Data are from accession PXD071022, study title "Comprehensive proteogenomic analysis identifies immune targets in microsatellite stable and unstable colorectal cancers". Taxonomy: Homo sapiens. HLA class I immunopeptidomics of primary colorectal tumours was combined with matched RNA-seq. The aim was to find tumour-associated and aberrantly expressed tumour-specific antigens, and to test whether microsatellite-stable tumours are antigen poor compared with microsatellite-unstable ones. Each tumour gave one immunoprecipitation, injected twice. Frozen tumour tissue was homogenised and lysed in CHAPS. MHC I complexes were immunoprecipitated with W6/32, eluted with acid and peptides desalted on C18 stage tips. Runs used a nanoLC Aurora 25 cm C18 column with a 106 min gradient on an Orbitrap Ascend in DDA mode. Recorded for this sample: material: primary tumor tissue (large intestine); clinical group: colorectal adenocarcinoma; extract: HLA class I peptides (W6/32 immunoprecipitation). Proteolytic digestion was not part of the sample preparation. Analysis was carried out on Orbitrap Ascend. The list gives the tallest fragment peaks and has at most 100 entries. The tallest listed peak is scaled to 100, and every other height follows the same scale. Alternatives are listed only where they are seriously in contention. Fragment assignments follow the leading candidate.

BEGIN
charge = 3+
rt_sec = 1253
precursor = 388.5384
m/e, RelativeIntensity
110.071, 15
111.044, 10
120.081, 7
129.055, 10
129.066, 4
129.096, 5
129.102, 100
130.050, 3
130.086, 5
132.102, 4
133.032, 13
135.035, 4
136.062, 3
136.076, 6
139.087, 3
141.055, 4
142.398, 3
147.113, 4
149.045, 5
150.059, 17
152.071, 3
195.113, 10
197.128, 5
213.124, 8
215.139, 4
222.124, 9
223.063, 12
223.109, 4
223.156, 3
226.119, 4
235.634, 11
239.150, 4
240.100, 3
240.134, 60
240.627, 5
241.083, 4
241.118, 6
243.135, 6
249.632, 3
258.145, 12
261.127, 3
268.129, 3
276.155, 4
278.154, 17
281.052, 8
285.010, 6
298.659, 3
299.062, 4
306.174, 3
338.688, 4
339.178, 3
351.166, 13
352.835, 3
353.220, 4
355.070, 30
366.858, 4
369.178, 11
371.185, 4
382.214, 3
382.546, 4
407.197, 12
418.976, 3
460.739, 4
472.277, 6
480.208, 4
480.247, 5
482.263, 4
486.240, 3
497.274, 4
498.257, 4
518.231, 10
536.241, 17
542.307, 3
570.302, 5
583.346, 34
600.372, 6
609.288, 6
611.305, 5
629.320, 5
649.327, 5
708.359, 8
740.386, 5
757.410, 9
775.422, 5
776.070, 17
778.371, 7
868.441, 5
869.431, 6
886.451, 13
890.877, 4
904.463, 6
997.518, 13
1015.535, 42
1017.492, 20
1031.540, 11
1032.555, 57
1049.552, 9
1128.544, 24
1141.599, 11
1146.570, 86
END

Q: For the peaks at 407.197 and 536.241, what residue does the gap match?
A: A difference of 129.044 is observed; it matches glutamate (E), residue mass 129.043.

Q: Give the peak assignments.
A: y1 +M at 150.059; y2 +K at 278.154; y3 +E at 407.197; y4 +E at 536.241; y5 +L at 649.327; y6 +E at 778.371; b2 +KE at 258.145; b6 at 757.410; b7 +E at 886.451; y2-NH3 at 261.127; y4-H2O at 518.231; y8-H2O at 1017.492; b2-H2O at 240.134; b2-NH3 at 241.118; b4-H2O at 497.274; b4-NH3 at 498.257; b4-NH3 2+ at 249.632; b5-NH3 2+ at 306.174; b6-NH3 at 740.386; b7-H2O at 868.441; b7-NH3 at 869.431; b8-NH3 at 997.518

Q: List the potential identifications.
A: KEKELEEKM
Conf.: high

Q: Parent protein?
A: Structural maintenance of chromosomes protein 6 (SMC6, Q96SB8), residues 839 to 847.

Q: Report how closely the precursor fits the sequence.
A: m/z (calc) = 388.5374; error = +2.6 ppm.